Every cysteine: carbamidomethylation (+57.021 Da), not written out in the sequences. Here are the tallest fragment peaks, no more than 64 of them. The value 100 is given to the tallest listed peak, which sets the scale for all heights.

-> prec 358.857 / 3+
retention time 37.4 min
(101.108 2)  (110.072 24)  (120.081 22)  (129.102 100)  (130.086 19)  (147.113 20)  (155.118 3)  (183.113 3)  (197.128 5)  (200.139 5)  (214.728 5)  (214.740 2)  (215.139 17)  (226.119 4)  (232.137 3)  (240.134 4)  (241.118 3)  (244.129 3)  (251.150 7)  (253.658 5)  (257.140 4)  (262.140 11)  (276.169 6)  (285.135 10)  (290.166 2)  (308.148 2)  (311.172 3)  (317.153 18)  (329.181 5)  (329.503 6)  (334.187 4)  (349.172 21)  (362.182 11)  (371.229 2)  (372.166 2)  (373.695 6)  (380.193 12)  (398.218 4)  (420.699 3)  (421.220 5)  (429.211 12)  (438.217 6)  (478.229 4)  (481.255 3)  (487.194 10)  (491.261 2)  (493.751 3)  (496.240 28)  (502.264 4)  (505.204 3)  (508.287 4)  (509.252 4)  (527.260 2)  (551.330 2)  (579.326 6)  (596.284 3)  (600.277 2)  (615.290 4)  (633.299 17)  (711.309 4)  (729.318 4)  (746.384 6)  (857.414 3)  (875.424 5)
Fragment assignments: 129.102 [y1-H2O]; 496.240 [y4]; 110.072 [immonium H]; 120.081 [immonium F]; 349.172 [y3]; 147.113 [y1]; 130.086 [y1-NH3]; 317.153 [y5++]; 633.299 [y5]; 380.193 [internal-EIH]; 429.211 [y7-H2O++]; 262.140 [y2]; 362.182 [internal-EIH-H2O]; 487.194 [internal-HFSD]; 285.135 [internal-HF]; 251.150 [internal-IH]; 373.695 [y6++]; 438.217 [y7++]; 579.326 [b5]; 746.384 [y6]; 875.424 [y7]; 200.139 [b2]; 329.181 [b3]; 257.140 [internal-HF-CO]; 508.287 [internal-KEIH]; 502.264 [y8++]; 478.229 [y4-H2O]; 615.290 [y5-H2O]; 398.218 [internal-IHF]; 857.414 [y7-H2O]; 493.751 [y8-NH3++]; 183.113 [b2-NH3]; 244.129 [y2-H2O]; 311.172 [b3-H2O]; 551.330 [a5]; 527.260 [internal-EIHF]; 290.166 [b5++]; 371.229 [internal-KEI]; 372.166 [internal-HFS]; 308.148 [y5-H2O++]; 101.108 [immonium K]
What it could be:
1. AKEIHFSDK, probability 99%
Chemical formula: C48H75N13O15
Calculated monoisotopic mass: 1073.5506 Da
Share of listed intensity explained: 82%
Backbone bonds with an ion: 8 of 8
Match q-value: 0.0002
Measured neutral mass: 1073.549 Da

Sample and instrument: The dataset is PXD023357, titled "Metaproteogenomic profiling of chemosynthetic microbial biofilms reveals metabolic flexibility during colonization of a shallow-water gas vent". Sample conditions: organism: microbial mat metagenome (Epsilon- and Gammaproteobacteria); material: filamentous microbial biofilm; setting: shallow-water marine gas vent, about 3 m depth; extract: total protein, Laemmli buffer and urea, in-gel trypsin digest; method: label-free nanoLC-MS/MS, C18, Q Exactive HF, data-dependent acquisition. Cleaved with trypsin.